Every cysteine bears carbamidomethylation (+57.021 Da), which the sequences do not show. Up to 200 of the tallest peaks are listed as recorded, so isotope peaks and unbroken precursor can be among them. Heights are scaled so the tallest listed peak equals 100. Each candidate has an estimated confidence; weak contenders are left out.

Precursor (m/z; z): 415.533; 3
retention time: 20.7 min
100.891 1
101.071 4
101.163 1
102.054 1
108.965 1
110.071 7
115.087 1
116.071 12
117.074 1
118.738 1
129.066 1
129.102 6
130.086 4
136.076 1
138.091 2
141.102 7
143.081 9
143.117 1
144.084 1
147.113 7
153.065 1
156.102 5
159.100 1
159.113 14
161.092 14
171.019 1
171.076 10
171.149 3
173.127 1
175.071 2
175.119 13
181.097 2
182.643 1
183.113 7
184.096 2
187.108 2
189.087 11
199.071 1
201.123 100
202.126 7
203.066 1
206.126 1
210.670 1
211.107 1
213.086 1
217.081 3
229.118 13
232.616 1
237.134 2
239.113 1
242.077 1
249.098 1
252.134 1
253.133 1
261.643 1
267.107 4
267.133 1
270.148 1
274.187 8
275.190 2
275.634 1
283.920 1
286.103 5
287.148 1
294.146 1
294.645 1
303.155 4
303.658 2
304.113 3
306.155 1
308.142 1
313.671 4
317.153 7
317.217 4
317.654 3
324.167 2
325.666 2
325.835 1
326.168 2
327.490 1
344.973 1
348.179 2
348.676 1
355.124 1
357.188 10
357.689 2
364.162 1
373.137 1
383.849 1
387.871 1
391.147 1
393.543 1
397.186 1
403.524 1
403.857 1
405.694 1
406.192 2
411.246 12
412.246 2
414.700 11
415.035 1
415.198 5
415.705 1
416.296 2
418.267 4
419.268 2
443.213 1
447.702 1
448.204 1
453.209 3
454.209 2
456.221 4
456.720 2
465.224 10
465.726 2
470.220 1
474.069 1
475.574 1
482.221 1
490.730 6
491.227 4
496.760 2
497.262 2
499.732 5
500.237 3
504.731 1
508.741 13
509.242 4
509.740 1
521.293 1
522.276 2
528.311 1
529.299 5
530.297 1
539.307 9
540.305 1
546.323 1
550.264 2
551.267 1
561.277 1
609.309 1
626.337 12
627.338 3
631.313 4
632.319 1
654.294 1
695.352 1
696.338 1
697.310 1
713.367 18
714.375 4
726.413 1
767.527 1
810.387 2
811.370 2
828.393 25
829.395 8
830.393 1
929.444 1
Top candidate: DLSTDSSQHVR (confidence 99%)
Calculated monoisotopic mass: 1243.5793 Da
Cleavages seen: 9 of 10
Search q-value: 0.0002
Order not fixed by the main ion series: D1-L2
Fragment annotation:
- y1, 175.119
- y2, 274.187
- y3, 411.246
- y3++, 206.126
- y4, 539.307
- y5, 626.337
- y5++, 313.671
- y6, 713.367
- y6++, 357.188
- y7, 828.393
- y8, 929.444
- y8++, 465.224
- y9++, 508.741
- b2, 229.118
- y4-H2O, 521.293
- y4-NH3, 522.276
- y4-NH3++, 261.643
- y5-NH3, 609.309
- y6-H2O, 695.352
- y6-NH3, 696.338
- y6-H2O++, 348.179
- y6-NH3++, 348.676
- y7-H2O, 810.387
- y7-NH3, 811.370
- y7-H2O++, 405.694
- y7-NH3++, 406.192
- y8-H2O++, 456.221
- y9-H2O++, 499.732
- b2-H2O, 211.107
- a2, 201.123
- int(ST-CO), 161.092
- int(ST-H2O), 171.076
- int(SS), 175.071
- int(ST), 189.087
- int(TD-H2O), 199.071
- int(DS), 203.066
- int(TD), 217.081
- int(HV), 237.134
- int(STD-H2O), 286.103
- int(STD), 304.113
- int(STDS), 391.147
- imm. Q, 101.071
- imm. H, 110.071
- a2 isotope, 202.126
- y2 isotope, 275.190
- y6++ isotope, 357.689
- y3 isotope, 412.246
- y8-H2O++ isotope, 456.720
- y8++ isotope, 465.726
- y9-H2O++ isotope, 500.237
- y9++ isotope, 509.242
- y9++ 2nd isotope, 509.740
- y5 isotope, 627.338
- y6 isotope, 714.375
- y7 isotope, 829.395
- y7 2nd isotope, 830.393
Probable co-eluting peptide: SVHEPM(+15.99)QTGLK [z=3] - y1 147.113, b2 187.108, y3 317.217, b3 324.167, y4 418.267, b4 453.209, y5 546.323, b5 550.264

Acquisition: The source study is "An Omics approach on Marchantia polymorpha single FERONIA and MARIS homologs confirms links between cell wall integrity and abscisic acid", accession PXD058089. Material from Marchantia polymorpha was analysed. Experimental condition: run type: fraction series; material: thallus with rhizoids; pooled conditions: Tak-1, Tak-2, Mpfer-1, Mpmri-1; extract: strong cation exchange fractionation; fraction: SCX fraction 6. Enzyme: trypsin. The fragmentation method was HCD, and the measurements were made on Q Exactive Plus.